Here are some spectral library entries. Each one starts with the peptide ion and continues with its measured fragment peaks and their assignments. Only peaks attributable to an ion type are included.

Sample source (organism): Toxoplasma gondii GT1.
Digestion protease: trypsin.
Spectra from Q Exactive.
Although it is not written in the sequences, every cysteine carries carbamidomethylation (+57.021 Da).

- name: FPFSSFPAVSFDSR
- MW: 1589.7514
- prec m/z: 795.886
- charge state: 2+
m/z	relative abundance	ion
120.081	6059	Imm-F
175.119	1659	y1
217.133	3720	a2
245.128	3515	b2
258.144	735	internal AVS
262.151	4997	y2
314.148	1069	internal PFS-H2O
332.159	1371	internal PFS
392.193	821	b3
548.248	979	b5-H2O
611.276	997	y5
710.348	962	y6
781.388	596	y7
878.435	9999	y8
1025.505	2063	y9
1112.532	2178	y10
1199.572	3051	y11
1346.636	2451	y12
$$$$
Confidence: firm

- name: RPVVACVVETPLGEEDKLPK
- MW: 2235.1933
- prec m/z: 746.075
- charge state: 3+
m/z	relative abundance	ion
244.166	3686	y2
300.156	1299	internal LGE
342.188	1586	b6++
391.721	1584	b7++
441.256	1196	b8++
485.346	1116	y4
547.299	1299	b10-H2O++
556.299	1092	b10++
563.313	3989	y10++
683.367	5048	b6
782.436	9999	b7
853.507	1481	a8
858.450	1098	y7
881.510	4585	b8
915.477	4541	y8
933.484	1229	y17-H2O++
983.513	1686	y18-NH3++
988.509	1720	b18-NH3++
1010.545	5986	b9
1028.561	1806	y9
1093.585	1783	b10-H2O
1094.565	1197	b10-NH3
1111.594	4570	b10
1118.599	1178	precursor++
1125.615	7065	y10
1226.666	2439	y11
1355.707	1593	y12
$$$$
Confidence: firm

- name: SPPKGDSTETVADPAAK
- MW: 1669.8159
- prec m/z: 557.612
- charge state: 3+
m/z	relative abundance	ion
129.102	4743	y1-H2O
157.097	3901	a2
185.092	2323	b2
201.123	881	y2-NH3
218.149	1033	y2
240.134	1422	internal PAA
386.240	9999	y4
491.727	831	b10-H2O++
501.263	1054	y5
572.305	6249	y6
669.331	778	b7
671.369	2219	y7
735.357	789	y15-NH3++
743.876	1086	y15++
770.370	1208	b8
772.423	2496	y8
899.409	1332	b9
901.462	873	y9
982.451	1284	b10-H2O
1000.445	982	b10
$$$$
Confidence: firm

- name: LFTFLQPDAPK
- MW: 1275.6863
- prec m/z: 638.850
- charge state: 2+
m/z	relative abundance	ion
101.071	691	Imm-Q
120.081	7685	Imm-F
129.102	701	y1-H2O
147.113	784	y1
221.128	2529	internal FT-CO
226.154	749	y2-H2O
231.112	602	internal FT-H2O
233.164	9999	a2
242.149	871	internal LQ
244.165	3786	y2
249.123	2353	internal FT
261.159	4458	b2
284.123	853	internal PDA
315.201	2333	y3
344.195	2307	b3-H2O
362.205	2135	b3
378.180	724	internal FTF-H2O
389.218	528	internal FLQ
396.189	234	internal FTF
430.228	617	y4
481.279	265	a4
491.267	657	b4-H2O
509.273	1028	b4
527.281	9799	y5
573.304	719	y10-H2O++
604.350	270	b5-H2O
655.338	1803	y6
732.411	253	b6-H2O
768.422	4226	y7
915.491	3103	y8
1016.539	5414	y9
1163.609	642	y10
$$$$
Confidence: firm